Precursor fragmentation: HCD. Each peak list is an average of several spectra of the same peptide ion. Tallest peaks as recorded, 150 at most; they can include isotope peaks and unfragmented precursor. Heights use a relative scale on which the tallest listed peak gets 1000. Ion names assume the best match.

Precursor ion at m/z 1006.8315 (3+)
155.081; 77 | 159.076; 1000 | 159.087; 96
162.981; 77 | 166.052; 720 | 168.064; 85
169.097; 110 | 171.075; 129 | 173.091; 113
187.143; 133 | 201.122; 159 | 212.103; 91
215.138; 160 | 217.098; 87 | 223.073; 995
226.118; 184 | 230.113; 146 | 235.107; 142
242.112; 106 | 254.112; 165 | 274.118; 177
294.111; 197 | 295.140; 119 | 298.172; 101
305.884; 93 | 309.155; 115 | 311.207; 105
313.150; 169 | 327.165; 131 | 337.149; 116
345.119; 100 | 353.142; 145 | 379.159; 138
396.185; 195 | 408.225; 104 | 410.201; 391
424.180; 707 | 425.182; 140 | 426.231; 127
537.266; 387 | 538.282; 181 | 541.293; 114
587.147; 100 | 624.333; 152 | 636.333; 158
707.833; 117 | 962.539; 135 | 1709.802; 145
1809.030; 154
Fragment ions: 166.052 y1+, 223.073 y2+, 294.111 y3+, 159.076 y2-CH4SO+, 230.113 y3-CH4SO+, 353.142 b4-H2O+, 424.180 b5-H2O+, 537.266 b6-H2O+, 636.333 b7-H2O+, 962.539 b10-H2O+, 226.118 int. GPA, 242.112 int. SGP, 309.155 int. PTQ-H2O, 313.150 int. SGPA, 327.165 int. PTQ, 379.159 int. SGFS, 541.293 int. PTQTL, 425.182 b5-H2O+ isotope
Best hit: ESGPALVKPTQTLTLTC(cam)TFSGFSLSTAGM(ox)
Match confidence: 60%
Not ruled out: another sequence or form (confidence 40%)